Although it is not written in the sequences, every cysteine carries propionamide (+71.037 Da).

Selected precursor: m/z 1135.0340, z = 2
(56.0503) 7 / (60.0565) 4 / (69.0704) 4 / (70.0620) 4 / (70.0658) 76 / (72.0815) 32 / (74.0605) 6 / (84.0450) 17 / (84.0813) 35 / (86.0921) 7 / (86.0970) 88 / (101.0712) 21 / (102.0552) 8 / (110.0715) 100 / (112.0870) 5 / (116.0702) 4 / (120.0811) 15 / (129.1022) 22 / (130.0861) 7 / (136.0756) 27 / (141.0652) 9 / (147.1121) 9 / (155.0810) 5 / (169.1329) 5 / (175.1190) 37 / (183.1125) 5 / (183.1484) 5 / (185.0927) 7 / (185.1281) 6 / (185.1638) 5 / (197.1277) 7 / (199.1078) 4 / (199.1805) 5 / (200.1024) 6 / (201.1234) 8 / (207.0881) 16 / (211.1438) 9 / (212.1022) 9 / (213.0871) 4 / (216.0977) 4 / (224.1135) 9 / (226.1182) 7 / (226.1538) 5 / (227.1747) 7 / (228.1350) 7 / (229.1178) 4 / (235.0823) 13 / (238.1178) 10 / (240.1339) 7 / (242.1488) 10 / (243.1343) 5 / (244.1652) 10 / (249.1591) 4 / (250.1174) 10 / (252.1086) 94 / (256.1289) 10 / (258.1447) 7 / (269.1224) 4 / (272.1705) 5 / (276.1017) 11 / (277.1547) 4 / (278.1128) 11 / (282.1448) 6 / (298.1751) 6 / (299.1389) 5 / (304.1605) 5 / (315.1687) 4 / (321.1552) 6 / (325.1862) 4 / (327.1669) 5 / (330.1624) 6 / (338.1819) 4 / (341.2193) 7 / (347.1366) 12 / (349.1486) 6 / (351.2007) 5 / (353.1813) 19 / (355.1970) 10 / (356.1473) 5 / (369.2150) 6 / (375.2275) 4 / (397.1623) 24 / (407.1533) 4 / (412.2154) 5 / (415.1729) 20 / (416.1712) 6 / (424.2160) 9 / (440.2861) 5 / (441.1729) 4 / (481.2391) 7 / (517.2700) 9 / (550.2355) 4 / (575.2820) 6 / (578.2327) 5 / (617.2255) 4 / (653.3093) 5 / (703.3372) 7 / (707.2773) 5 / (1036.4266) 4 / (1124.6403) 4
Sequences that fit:
* HNYYESFSLSPAAVADNVER - high
Modified residues: none; Elemental formula: C100H145N27O34; Theoretical neutral mass: 2268.0447 Da; Mass error: +3.8 ppm; Share of listed intensity explained: 60%; Backbone bonds with an ion: 8 of 19; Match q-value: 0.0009; Protein's organism: Homo sapiens; Observed mass: 2268.053 Da; Residues whose order the peaks leave open: H1-N2, S6-V14, A15-D16, N17-V18
Annotation:
| m/z | ion |
|---|---|
| 70.0658 | Imm-P |
| 72.0815 | Imm-V |
| 84.0450 | Imm-E-H2O |
| 86.0970 | Imm-L/I |
| 102.0552 | Imm-E |
| 110.0715 | Imm-H |
| 112.0870 | Imm-R-NH3 |
| 120.0811 | Imm-F |
| 136.0756 | Imm-Y |
| 175.1190 | y1 |
| 183.1125 | int. SL-H2O |
| 185.0927 | int. SP |
| 201.1234 | int. SL |
| 224.1135 | a2 |
| 229.1178 | int. VE |
| 235.0823 | b2-NH3 |
| 238.1178 | int. SPA-H2O |
| 240.1339 | int. PAA |
| 242.1488 | int. AAV |
| 250.1174 | int. NY-CO |
| 252.1086 | b2 |
| 256.1289 | int. SPA |
| 278.1128 | int. NY |
| 298.1751 | int. LSP |
| 304.1605 | y2 |
| 327.1669 | int. SPAA |
| 369.2150 | int. LSPA |
| 397.1623 | b3-H2O |
| 415.1729 | b3 |
| 441.1729 | int. NYY |
| 517.2700 | y4 |
| 578.2327 | b4 |
| 703.3372 | y6 |
| 707.2773 | b5 |

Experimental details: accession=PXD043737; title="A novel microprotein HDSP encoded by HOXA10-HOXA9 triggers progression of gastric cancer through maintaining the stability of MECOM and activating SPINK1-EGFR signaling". Source organism: Homo sapiens. Protease for the digest: trypsin. Instrument: Q Exactive HF (fragmentation by HCD).